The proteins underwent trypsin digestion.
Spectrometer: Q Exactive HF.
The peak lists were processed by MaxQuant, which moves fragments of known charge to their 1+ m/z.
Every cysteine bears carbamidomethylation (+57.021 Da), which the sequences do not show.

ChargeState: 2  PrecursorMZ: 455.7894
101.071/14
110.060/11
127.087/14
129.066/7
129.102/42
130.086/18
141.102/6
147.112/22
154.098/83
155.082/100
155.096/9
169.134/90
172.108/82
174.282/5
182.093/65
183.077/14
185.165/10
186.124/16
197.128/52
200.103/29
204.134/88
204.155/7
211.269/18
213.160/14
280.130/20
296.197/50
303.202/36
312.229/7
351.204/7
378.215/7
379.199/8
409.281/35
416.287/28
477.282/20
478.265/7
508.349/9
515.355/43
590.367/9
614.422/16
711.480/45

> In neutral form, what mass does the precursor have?
Taking the proton mass 1.00728 off the m/z and then multiplying by 2 gives 909.564 Da.

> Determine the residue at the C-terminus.
Lysine [K].

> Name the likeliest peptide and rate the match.
QAPVVLVGK
Certainty: 99%

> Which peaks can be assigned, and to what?
101.071 is a1; 129.102 is y1-H2O; 130.086 is y1-NH3; 147.112 is y1; 169.134 is internal PV-CO; 172.108 is a2; 182.093 is b2-H2O; 183.077 is b2-NH3; 185.165 is internal VL-CO; 186.124 is y2-H2O; 197.128 is internal PV; 200.103 is b2; 204.134 is y2; 213.160 is internal VL; 280.130 is b3-NH3; 296.197 is internal PVV; 303.202 is y3; 312.229 is internal VVL; 378.215 is b4-H2O; 379.199 is b4-NH3; 409.281 is internal PVVL; 416.287 is y4; 477.282 is b5-H2O; 478.265 is b5-NH3; 508.349 is internal PVVLV; 515.355 is y5; 590.367 is b6-H2O; 614.422 is y6; 711.480 is y7

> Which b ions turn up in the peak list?
b2.

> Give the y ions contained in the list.
y1, y2, y3, y4, y5, y6 and y7.

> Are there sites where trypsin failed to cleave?
Zero missed sites.